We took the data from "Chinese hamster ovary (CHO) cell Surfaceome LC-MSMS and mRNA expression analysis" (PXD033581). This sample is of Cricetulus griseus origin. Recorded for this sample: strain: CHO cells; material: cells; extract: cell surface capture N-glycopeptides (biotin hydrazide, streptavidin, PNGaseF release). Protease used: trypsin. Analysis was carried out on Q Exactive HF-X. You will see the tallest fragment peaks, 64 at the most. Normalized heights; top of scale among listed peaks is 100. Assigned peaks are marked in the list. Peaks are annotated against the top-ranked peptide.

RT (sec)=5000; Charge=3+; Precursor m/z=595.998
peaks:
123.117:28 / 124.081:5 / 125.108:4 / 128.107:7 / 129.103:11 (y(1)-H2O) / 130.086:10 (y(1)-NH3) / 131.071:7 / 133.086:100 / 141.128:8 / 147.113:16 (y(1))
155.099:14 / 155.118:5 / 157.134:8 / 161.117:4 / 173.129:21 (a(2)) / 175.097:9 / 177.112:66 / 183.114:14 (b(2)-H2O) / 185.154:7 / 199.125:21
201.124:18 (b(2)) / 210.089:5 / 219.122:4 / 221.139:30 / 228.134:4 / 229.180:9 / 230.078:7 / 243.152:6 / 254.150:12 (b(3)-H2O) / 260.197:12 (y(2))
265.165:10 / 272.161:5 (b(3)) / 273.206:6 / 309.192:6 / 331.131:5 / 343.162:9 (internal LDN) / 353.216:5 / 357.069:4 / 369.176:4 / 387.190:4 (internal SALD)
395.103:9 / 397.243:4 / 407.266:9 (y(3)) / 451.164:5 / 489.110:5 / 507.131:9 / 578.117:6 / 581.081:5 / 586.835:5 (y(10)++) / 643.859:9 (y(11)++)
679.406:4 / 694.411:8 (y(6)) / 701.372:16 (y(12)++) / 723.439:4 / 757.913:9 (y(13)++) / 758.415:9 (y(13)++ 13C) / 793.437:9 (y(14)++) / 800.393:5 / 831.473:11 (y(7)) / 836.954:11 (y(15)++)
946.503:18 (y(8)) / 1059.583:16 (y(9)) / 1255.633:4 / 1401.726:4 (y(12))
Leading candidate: LSALDNLLN[Deamidated]HSSIFLK
Est. probability: 99%
PTMs: deamidation on N9
Formula: C81H132N20O25
Calculated mass: 1784.9673 Da
Share of listed intensity explained: 37%
Bond coverage: 13 of 15
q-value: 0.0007
Residues the ladder does not order: S11-I13